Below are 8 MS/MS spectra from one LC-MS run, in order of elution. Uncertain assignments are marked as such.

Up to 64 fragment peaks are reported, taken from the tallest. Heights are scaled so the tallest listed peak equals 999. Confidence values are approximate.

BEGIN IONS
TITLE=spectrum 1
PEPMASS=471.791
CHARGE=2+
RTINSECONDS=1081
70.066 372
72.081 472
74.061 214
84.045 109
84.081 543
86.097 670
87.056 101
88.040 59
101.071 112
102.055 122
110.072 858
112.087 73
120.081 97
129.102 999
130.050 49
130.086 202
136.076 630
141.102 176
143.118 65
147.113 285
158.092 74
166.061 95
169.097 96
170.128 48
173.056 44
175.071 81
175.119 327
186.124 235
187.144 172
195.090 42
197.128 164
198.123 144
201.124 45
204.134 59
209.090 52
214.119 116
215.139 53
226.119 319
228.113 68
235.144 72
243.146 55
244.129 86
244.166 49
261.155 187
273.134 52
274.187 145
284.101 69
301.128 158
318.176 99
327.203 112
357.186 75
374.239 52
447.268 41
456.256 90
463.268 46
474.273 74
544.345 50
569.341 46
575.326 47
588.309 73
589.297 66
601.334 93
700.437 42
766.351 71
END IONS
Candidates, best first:
1. [+57.0215]-GKNVLINK (0.55)
2. GK[+57.0215]NVLINK (0.15)
3. something unlisted (0.30)
The peaks do not settle the modification site.
Precursor neutral mass: 941.567 Da
What each peak is (best match): 72.081 (Imm-V), 84.081 (Imm-K-NH3), 86.097 (Imm-L/I), 87.056 (a1), 129.102 (y1-H2O), 130.086 (y1-NH3), 147.113 (y1), 226.119 (b2-NH3), 243.146 (b2), 244.129 (y2-NH3), 244.166 (y4(2+)), 261.155 (y2), 327.203 (int. NVL), 357.186 (b3), 374.239 (y3), 456.256 (b4), 569.341 (b5), 700.437 (y6)

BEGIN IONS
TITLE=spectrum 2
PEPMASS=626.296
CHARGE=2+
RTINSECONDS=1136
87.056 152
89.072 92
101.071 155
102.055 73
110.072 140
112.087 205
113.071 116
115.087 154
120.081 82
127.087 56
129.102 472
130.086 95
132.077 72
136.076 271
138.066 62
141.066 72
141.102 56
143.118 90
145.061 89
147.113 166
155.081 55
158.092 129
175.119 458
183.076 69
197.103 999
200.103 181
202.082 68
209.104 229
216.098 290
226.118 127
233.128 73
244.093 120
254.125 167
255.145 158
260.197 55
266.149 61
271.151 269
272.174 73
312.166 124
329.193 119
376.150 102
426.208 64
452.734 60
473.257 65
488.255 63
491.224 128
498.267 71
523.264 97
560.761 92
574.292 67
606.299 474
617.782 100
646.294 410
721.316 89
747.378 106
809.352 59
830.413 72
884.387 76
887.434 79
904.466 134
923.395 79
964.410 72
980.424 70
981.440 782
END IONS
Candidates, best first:
1. [+57.0215]-GRPYDYNGPR (0.70)
2. something unlisted (0.30)
Precursor neutral mass: 1250.577 Da
What each peak is: 87.056 (a1), 112.087 (Imm-R-NH3), 127.087 (int. GP-CO), 136.076 (Imm-Y), 155.081 (int. GP), 158.092 (y1-NH3), 175.119 (y1), 254.125 (b2-NH3), 255.145 (y2-NH3), 271.151 (b2), 272.174 (y2), 312.166 (y3-NH3), 329.193 (y3), 376.150 (int. PYD), 426.208 (y4-NH3), 491.224 (y8(2+)), 560.761 (y9-NH3(2+)), 606.299 (y5), 617.782 (precursor-NH3(2+)), 646.294 (b5), 721.316 (y6), 809.352 (b6), 884.387 (y7), 923.395 (b7), 964.410 (y8-NH3), 980.424 (b8), 981.440 (y8)

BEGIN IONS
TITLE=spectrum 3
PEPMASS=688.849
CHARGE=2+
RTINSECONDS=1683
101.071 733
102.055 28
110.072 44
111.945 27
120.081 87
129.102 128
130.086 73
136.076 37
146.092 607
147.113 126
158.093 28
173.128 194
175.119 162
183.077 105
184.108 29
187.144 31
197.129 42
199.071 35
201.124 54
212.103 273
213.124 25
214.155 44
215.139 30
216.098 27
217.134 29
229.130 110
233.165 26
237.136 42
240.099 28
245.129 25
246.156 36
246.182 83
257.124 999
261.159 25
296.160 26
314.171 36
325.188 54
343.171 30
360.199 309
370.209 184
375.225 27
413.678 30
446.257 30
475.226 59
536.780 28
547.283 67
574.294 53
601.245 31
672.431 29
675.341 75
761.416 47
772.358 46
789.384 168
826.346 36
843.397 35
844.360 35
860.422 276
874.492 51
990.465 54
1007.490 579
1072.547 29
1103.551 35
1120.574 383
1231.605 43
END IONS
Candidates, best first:
1. [+57.0215]-AQIFANTVDNAR (0.75)
2. something unlisted (0.25)
Precursor neutral mass: 1375.683 Da
What each peak is: 101.071 (a1), 120.081 (Imm-F), 158.093 (y1-NH3), 173.128 (int. TV-CO), 175.119 (y1), 201.124 (int. TV), 216.098 (int. NT), 229.130 (a2), 233.165 (int. IF-CO), 240.099 (b2-NH3), 246.156 (y2), 257.124 (b2), 261.159 (int. IF), 343.171 (y3-NH3), 360.199 (y3), 370.209 (b3), 475.226 (y4), 574.294 (y5), 675.341 (y6), 772.358 (y7-NH3), 789.384 (y7), 843.397 (y8-NH3), 860.422 (y8), 990.465 (y9-NH3), 1007.490 (y9), 1103.551 (y10-NH3), 1120.574 (y10), 1231.605 (y11-NH3)

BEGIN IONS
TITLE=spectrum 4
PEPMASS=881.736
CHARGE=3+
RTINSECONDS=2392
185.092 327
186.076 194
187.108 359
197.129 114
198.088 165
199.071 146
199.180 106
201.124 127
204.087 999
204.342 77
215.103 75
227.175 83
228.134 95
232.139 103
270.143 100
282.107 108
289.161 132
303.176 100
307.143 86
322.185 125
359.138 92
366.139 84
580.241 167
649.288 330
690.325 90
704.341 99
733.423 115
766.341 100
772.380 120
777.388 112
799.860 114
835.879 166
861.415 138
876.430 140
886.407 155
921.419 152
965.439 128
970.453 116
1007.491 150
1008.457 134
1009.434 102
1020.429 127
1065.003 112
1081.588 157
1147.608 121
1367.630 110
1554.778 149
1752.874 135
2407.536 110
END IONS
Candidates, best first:
1. DVDPSLSSATAGGSFQDTEKASSDGGR as its M+1 isotope (0.90)
Share of listed intensity explained: 25% | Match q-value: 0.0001 | Precursor neutral mass: 2642.186 Da (M+1 peak) | Stretches of unproven order: D1-V2, D3-S5, A9-A11, G12-D17, T18-E19, A21-D24, G26-R27
What each peak is: 187.108 (a2), 215.103 (b2), 232.139 (y2), 289.161 (y3), 649.288 (y7), 690.325 (y13-H2O(2+)), 777.388 (y8), 799.860 (y16(2+)), 921.419 (y19(2+)), 1007.491 (y10), 1008.457 (y21(2+)), 1065.003 (y22(2+))

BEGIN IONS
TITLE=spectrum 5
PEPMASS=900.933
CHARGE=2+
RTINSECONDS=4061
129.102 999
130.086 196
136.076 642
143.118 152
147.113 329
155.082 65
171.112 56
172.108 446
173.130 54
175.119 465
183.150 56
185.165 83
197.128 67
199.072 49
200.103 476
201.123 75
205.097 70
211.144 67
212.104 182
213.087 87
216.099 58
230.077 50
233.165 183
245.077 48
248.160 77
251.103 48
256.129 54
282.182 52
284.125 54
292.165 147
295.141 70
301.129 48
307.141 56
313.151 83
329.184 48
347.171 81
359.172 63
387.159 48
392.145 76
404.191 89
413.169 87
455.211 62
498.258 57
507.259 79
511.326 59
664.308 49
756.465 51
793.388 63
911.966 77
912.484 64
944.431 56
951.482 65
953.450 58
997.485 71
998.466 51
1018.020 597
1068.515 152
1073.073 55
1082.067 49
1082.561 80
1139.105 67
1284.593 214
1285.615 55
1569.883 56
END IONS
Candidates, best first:
1. [+57.0215]-AAFGLSEAGFNTAC[+57.0215]VTK (0.70)
2. something unlisted (0.30)
Precursor neutral mass: 1799.851 Da
What each peak is: 129.102 (y1-H2O), 130.086 (y1-NH3), 147.113 (y1), 172.108 (a2), 200.103 (b2), 248.160 (y2), 347.171 (b3), 404.191 (b4), 507.259 (y4), 793.388 (y7), 997.485 (y9), 1068.515 (y10), 1284.593 (y12)

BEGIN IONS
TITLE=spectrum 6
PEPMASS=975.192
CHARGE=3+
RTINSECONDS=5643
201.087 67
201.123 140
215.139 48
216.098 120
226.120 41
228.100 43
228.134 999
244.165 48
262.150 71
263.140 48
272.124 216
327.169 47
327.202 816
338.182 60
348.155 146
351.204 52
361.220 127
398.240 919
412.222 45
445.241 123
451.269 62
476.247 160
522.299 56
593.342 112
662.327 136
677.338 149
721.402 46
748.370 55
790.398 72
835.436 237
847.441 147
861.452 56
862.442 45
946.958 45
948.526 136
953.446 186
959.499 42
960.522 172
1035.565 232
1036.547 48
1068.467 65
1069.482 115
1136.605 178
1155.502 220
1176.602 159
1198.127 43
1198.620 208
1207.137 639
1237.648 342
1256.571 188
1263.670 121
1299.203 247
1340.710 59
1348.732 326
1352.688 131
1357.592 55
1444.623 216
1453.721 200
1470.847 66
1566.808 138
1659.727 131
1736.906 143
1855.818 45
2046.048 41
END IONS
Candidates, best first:
1. [+57.0215]-VAVAIPNRPPDAVLTDTTSLNQAALYR (0.75)
2. something unlisted (0.25)
Precursor neutral mass: 2922.554 Da
What each peak is: 201.123 (int. SL), 215.139 (int. LT), 228.134 (b2), 327.202 (b3), 338.182 (y2), 398.240 (b4), 451.269 (y3), 522.299 (y4), 593.342 (y5), 677.338 (int. PNRPPD), 721.402 (y6), 835.436 (y7), 948.526 (y8), 1035.565 (y9), 1036.547 (b20-NH3(2+)), 1136.605 (y10), 1198.127 (y22-H2O(2+)), 1198.620 (y22-NH3(2+)), 1207.137 (y22(2+)), 1237.648 (y11), 1263.670 (y23(2+)), 1299.203 (y24(2+)), 1340.710 (b13-NH3), 1348.732 (y25(2+)), 1352.688 (y12), 1453.721 (y13), 1470.847 (b14), 1566.808 (y14), 1736.906 (y16), 2046.048 (y19)

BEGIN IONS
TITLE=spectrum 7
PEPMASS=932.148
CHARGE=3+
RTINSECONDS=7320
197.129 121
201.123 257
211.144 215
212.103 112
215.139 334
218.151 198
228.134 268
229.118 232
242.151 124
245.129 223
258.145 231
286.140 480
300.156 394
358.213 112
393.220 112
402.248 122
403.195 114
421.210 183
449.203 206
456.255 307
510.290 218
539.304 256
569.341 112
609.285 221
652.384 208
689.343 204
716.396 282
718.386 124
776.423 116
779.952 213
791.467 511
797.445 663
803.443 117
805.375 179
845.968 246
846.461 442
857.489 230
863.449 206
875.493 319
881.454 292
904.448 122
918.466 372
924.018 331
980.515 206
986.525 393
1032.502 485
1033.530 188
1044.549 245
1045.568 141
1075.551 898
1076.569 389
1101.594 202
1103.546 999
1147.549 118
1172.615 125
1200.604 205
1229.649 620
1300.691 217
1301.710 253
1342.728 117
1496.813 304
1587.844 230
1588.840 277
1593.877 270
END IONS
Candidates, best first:
1. N[+0.9840]GVNQGVAYKDIFEGVYFPAISLYK as its M+1 isotope (0.45)
2. NGVN[+0.9840]QGVAYKDIFEGVYFPAISLYK as its M+1 isotope (0.05)
3. something unlisted (0.50)
Precursor neutral mass: 2793.422 Da (M+1 peak)
What each peak is (best match): 510.290 (y4), 791.467 (y7), 881.454 (y15(2+)), 1032.502 (b10), 1101.594 (y9), 1147.549 (b11)

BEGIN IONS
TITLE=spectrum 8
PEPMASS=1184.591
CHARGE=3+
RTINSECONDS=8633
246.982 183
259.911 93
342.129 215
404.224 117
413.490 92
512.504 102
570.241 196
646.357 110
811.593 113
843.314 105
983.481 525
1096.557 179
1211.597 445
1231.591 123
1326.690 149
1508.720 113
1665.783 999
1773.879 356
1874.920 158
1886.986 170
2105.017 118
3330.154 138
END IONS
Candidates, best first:
1. ILN[+0.9840]DVQDRFEVNISELPDEIDISSYIEQTR (0.65)
2. ILNDVQ[+0.9840]DRFEVNISELPDEIDISSYIEQTR (0.15)
3. something unlisted (0.20)
The peaks do not settle the modification site.
Precursor neutral mass: 3550.751 Da
What each peak is (best match): 342.129 (int. PDE), 404.224 (y3), 570.241 (int. PDEID), 646.357 (y5), 983.481 (y8), 1096.557 (y9), 1211.597 (y10), 1231.591 (b10), 1665.783 (y14), 1773.879 (b15), 1886.986 (b16)

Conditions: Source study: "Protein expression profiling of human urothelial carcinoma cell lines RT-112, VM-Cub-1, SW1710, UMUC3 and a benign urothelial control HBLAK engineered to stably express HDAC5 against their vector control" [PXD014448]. Source organism: Homo sapiens. Sample conditions: strain: HBLAK; material: cultured cells; genotype: empty vector control; health: benign urothelial; medium: CnT-Prime epithelial culture medium. Protein digestion was performed with trypsin. The instrument in this experiment was Q Exactive; ions were fragmented by HCD.